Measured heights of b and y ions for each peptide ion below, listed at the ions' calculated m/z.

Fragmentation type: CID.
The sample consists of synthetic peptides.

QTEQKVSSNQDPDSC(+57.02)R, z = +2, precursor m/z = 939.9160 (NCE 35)
422.1816		0.375 y3
615.3097		0.025 b5
634.2614		1.000 y5
696.8123		0.025 y12^2+
714.3781		0.050 b6
749.2883		0.075 y6
760.8416		0.075 y13^2+
875.8867		0.075 y15^2+
991.3898		0.025 y8
1078.4218		0.125 y9
1165.4539		0.350 y10
1245.5706		0.425 b11
1264.5222		0.175 y11
1392.6172		0.075 y12
1457.6503		0.100 b13

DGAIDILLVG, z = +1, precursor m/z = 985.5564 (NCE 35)
585.2878		0.020 b6
698.3719		0.070 b7
811.4560		0.270 b8
910.5244		1.000 b9

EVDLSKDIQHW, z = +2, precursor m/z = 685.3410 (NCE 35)
205.0972		0.093 y1
229.1183		0.019 b2
342.1561		0.185 y2
344.1452		0.037 b3
349.6665		0.037 y5^2+
457.2293		0.019 b4
470.2146		0.056 y3
513.7720		0.074 y8^2+
514.7666		0.019 b9^2+
544.2613		0.056 b5
571.2855		0.204 y9^2+
583.2987		1.000 y4
620.8196		0.185 y10^2+
672.3563		0.111 b6
698.3256		0.111 y5
787.3832		0.111 b7
826.4206		0.093 y6
900.4673		0.074 b8
913.4526		0.204 y7
1026.5367		0.037 y8
1028.5259		0.185 b9
1141.5636		0.056 y9
1165.5848		0.074 b10

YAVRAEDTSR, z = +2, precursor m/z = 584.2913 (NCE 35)
175.1190		0.050 y1
235.1077		0.040 b2
262.1510		0.020 y2
345.6821		0.040 b6^2+
363.1987		0.650 y3
417.7068		0.020 y7^2+
467.2411		0.020 y8^2+
478.2256		0.100 y4
490.2773		0.070 b4
497.2354		0.010 b9^2+
502.7596		0.010 y9^2+
561.3143		0.050 b5
607.2682		0.030 y5
678.3053		0.110 y6
690.3569		0.110 b6
805.3839		1.000 b7
906.4316		0.040 b8
993.4636		0.080 b9

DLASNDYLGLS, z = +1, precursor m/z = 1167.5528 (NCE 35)
616.2573		0.010 b6
779.3206		0.070 b7
868.4047		0.060 y8
892.4047		0.210 b8
939.4418		0.040 y9
949.4261		0.160 b9
1062.5103		1.000 b10

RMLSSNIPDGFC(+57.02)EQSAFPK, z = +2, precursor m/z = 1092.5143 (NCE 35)
391.2340		0.070 y3
401.2329		0.020 b3
462.2711		0.020 y4
488.2650		0.050 b4
549.3031		0.050 y5
557.2553		0.030 y9^2+
575.2970		0.040 b5
609.8004		0.010 b11^2+
643.2795		0.040 y11^2+
677.3617		0.090 y6
689.3399		0.150 b6
691.8059		0.050 y12^2+
748.3480		0.020 y13^2+
754.3370		0.020 b13^2+
802.4240		0.600 b7
805.3694		0.050 y14^2+
806.4043		0.030 y7
818.3663		0.020 b14^2+
848.8854		0.060 y15^2+
861.8823		0.030 b15^2+
892.4014		0.020 y16^2+
897.4009		0.050 b16^2+
899.4767		0.030 b8
948.9435		0.050 y17^2+
966.4349		0.050 y8
970.9351		0.060 b17^2+
1014.5037		1.000 b9
1019.4615		0.030 b18^2+
1071.5251		0.090 b10
1113.5034		0.010 y9
1170.5248		0.750 y10
1218.5936		0.120 b11
1285.5518		0.020 y11
1378.6243		0.030 b12
1382.6045		0.350 y12
1495.6886		0.030 y13
1507.6669		0.100 b13
1609.7316		0.020 y14
1635.7253		0.040 b14
1722.7574		0.020 b15
1783.7955		0.020 y16
1793.7946		0.080 b16
1896.8796		0.010 y17
1940.8629		0.230 b17

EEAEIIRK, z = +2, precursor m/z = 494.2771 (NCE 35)
147.1128		0.070 y1
259.0925		0.170 b2
265.1947		0.050 y4^2+
303.2139		0.390 y2
330.1296		0.140 b3
365.2345		1.000 y6^2+
416.2980		0.800 y3
421.2243		0.210 b7^2+
429.7558		0.480 y7^2+
459.1722		0.120 b4
529.3820		0.960 y4
572.2562		0.070 b5
658.4246		0.400 y5
685.3403		0.030 b6
729.4617		0.800 y6
841.4414		0.240 b7
858.5043		0.020 y7

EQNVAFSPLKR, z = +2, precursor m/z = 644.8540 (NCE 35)
258.1085		0.040 b2
303.2139		0.020 y2
372.1514		0.060 b3
409.7478		0.030 y7^2+
471.2198		0.080 b4
513.3508		0.210 y4
516.3035		0.210 y9^2+
542.2569		0.050 b5
580.3328		0.140 y10^2+
600.3828		0.380 y5
689.3253		0.030 b6
747.4512		0.460 y6
776.3574		0.020 b7
818.4883		1.000 y7
917.5567		0.120 y8
1031.5996		0.180 y9
1114.5891		0.020 b10

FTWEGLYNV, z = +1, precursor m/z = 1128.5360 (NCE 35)
395.1925		0.027 y3
435.2027		0.041 b3
508.2766		0.014 y4
564.2453		0.110 b4
565.2980		0.082 y5
621.2667		0.096 b5
694.3406		0.205 y6
734.3508		0.521 b6
880.4199		0.644 y7
897.4141		1.000 b7
981.4677		0.014 y8
1011.4570		0.616 b8

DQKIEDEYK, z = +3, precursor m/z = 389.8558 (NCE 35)
147.1128		0.043 y1
220.1130		0.032 y3^2+
243.1396		0.021 b4^2+
244.0928		0.149 b2
277.6265		0.085 y4^2+
307.6609		0.074 b5^2+
310.1761		0.287 y2
342.1478		0.032 y5^2+
372.1878		0.181 b3
398.6898		0.043 y6^2+
429.6956		0.085 b7^2+
439.2187		0.074 y3
462.7373		1.000 y7^2+
485.2718		0.064 b4
511.2273		0.064 b8^2+
526.7666		0.053 y8^2+
554.2457		0.287 y4
614.3144		0.021 b5
683.2883		0.064 y5
796.3723		0.021 y6

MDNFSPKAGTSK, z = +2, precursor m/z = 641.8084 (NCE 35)
234.1448		0.030 y2
247.0747		0.170 b2
335.1925		0.040 y3
344.7030		0.010 y7^2+
388.2191		0.010 y8^2+
392.2140		0.190 y4
446.2051		0.010 b8^2+
461.7533		0.040 y9^2+
463.2511		0.360 y5
474.7158		0.020 b9^2+
508.1860		0.020 b4
518.7747		1.000 y10^2+
568.7557		0.040 b11^2+
576.2882		0.190 y11^2+
591.3461		0.050 y6
595.2181		0.040 b5
688.3988		0.010 y7
820.3658		0.100 b7
891.4029		0.110 b8
948.4244		0.040 b9
1036.5422		0.160 y10
1049.4720		0.040 b10
1136.5040		0.060 b11
1151.5691		0.040 y11

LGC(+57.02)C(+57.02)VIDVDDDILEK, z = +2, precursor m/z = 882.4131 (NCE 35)
276.1554		0.020 y2
331.1435		0.050 b3
389.2395		0.090 y3
491.1741		0.040 b4
502.3235		0.050 y4
590.2425		0.210 b5
617.3505		0.090 y5
703.3266		0.290 b6
717.3450		0.010 y12^2+
732.3774		0.130 y6
797.3604		0.130 y13^2+
818.3535		0.180 b7
825.8711		0.040 y14^2+
847.4044		0.590 y7
917.4219		0.160 b8
946.4728		0.290 y8
1032.4489		0.060 b9
1061.4998		1.000 y9
1147.4758		0.050 b10
1174.5837		0.850 y10
1262.5028		0.070 b11
1273.6522		0.180 y11
1375.5868		0.090 b12
1433.6829		0.120 y12
1488.6709		0.050 b13
1617.7135		0.050 b14

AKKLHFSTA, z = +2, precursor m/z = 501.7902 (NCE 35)
191.1026		0.030 y2
200.1394		0.050 b2
278.1347		0.020 y3
328.2343		0.020 b3
363.2265		0.020 b6^2+
406.7425		0.060 b7^2+
425.2031		0.040 y4
441.3184		0.070 b4
457.2664		1.000 b8^2+
466.2716		0.080 y8^2+
562.2620		0.080 y5
578.3773		0.120 b5
675.3461		0.050 y6
725.4457		0.080 b6
803.4410		0.170 y7
812.4777		0.040 b7

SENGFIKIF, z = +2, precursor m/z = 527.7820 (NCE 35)
166.0863		0.310 y1
217.0819		0.230 b2
279.1703		0.320 y2
331.1248		0.030 b3
388.1463		0.110 b4
407.2653		0.400 y3
419.7447		0.120 y7^2+
445.2425		0.180 b8^2+
484.2660		0.020 y8^2+
520.3494		0.320 y4
535.2147		0.030 b5
648.2988		0.270 b6
667.4178		0.100 y5
724.4392		0.180 y6
776.3937		0.420 b7
838.4822		0.500 y7
889.4778		1.000 b8